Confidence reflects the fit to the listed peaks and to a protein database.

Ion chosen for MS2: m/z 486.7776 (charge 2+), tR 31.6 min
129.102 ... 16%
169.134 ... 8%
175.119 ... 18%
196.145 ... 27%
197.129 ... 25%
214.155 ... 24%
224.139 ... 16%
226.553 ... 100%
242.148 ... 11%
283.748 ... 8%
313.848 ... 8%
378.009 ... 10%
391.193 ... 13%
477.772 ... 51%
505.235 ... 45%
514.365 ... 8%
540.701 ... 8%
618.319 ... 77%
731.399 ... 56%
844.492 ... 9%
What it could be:
  QLILNSER | 99%
Monoisotopic mass: 971.5400 Da
Precursor mass error: +0.7 ppm
Explained intensity: 60%
Precursor neutral mass: 971.541 Da
Order not fixed by the main ion series: S6-E7
Matched peaks:
m/z 175.119: y1
m/z 214.155: a2
m/z 224.139: b2-H2O
m/z 242.148: b2
m/z 391.193: y3
m/z 477.772: precursor-H2O^2
m/z 505.235: y4
m/z 618.319: y5
m/z 731.399: y6
m/z 844.492: y7

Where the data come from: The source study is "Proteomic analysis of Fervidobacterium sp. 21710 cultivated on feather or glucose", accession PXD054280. Proteins extracted by bead-beating, short SDS-PAGE migration, single band excised, cysteines alkylated, trypsin digestion; peptides analysed on Orbitrap Exploris 480 in data-dependent mode; spectral counting. Proteins were cut into peptides with trypsin. Instrument of acquisition: Orbitrap Exploris 480.